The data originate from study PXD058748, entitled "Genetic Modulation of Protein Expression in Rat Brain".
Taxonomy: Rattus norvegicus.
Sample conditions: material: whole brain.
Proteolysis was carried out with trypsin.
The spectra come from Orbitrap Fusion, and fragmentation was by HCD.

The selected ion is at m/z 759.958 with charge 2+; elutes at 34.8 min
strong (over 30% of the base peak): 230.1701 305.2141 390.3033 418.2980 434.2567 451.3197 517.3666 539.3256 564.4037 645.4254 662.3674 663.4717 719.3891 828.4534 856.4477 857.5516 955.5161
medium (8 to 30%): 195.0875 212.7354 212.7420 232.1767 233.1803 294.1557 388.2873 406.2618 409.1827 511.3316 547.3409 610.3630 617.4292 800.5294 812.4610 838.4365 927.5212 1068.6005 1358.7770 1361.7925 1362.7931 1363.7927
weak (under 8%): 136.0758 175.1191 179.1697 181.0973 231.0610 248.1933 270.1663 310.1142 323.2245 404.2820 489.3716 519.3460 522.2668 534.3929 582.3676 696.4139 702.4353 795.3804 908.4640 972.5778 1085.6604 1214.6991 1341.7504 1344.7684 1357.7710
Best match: (+304.21)-ELDGHVLK(+304.21) [high]
Mods: a TMTpro tag on the N-terminus and a TMTpro tag on K8
Elemental formula: C56[13C]14H117N13[15N]4O19
Monoisotopic mass: 1517.9063 Da
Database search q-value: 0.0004
Order taken from the database: none
Ions assigned: GH internal = 195.09, GHV internal = 294.16, intact tag = 305.21, DGH internal = 310.11, a(1) = 406.26, DGHV internal = 409.18, b(1) = 434.26, y(1) = 451.32, a(2) = 519.35, b(2) = 547.34, y(2) = 564.40, b(3) = 662.37, y(3) = 663.47, b(4) = 719.39, y(4) = 800.53, a(5) = 828.45, b(5)-H2O = 838.44, b(5) = 856.45, y(5) = 857.55, a(6) = 927.52, b(6) = 955.52, y(6) = 972.58, b(7) = 1068.60, y(7) = 1085.66